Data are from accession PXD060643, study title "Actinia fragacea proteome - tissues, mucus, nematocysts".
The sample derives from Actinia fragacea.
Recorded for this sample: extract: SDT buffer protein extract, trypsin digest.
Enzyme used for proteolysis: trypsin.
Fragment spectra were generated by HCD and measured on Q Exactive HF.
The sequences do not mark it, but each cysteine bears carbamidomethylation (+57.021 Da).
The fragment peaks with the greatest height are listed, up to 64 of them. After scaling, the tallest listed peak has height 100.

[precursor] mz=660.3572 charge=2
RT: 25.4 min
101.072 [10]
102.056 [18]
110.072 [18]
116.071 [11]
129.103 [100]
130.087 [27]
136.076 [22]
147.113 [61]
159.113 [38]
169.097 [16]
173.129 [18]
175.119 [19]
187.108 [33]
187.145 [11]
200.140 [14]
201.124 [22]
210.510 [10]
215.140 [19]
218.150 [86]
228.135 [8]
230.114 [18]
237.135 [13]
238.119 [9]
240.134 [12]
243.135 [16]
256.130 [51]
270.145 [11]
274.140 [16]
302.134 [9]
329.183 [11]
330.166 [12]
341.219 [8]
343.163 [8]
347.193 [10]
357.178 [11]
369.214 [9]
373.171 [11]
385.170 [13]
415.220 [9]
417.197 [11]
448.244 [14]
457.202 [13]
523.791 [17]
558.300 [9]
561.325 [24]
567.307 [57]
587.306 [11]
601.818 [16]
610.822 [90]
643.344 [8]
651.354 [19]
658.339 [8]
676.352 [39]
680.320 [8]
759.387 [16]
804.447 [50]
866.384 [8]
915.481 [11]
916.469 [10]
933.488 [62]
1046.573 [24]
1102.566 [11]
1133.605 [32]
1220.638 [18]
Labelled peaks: y1 147.113 | y2 218.150 | y3 347.193 | y4 448.244 | y5 561.325 | y6 676.352 | y7 804.447 | y8 933.488 | y9 1046.573 | y9(2+) 523.791 | y10 1133.605 | y10(2+) 567.307 | y11 1220.638 | y11(2+) 610.822 | b2 187.108 | b3 274.140 | b7 759.387 | b10 1102.566 | b11(2+) 587.306 | y1-18 129.103 | y1-17 130.087 | y2-18 200.140 | y2-17 201.124 | y3-18 329.183 | y3-17 330.166 | y6-18 658.339 | y8-18 915.481 | y8-17 916.469 | y10-18(2+) 558.300 | y11-18(2+) 601.818 | b2-18 169.097 | b3-18 256.130 | b4-18 369.214 | a2 159.113 | precursor-18(2+) 651.354 | internal LT-28 187.145 | internal LT 215.140 | internal LE 243.135 | internal TEA 302.134 | internal EKD 373.171 | internal LTEA 415.220 | internal SSLE 417.197 | immonium E 102.056
Plausible peptides:
  VSSLEKDLTEAK (0.99)
Calculated monoisotopic mass: 1318.6980 Da
Mass error: +1.4 ppm
Measured neutral mass: 1318.700 Da
Residues the ladder does not order: none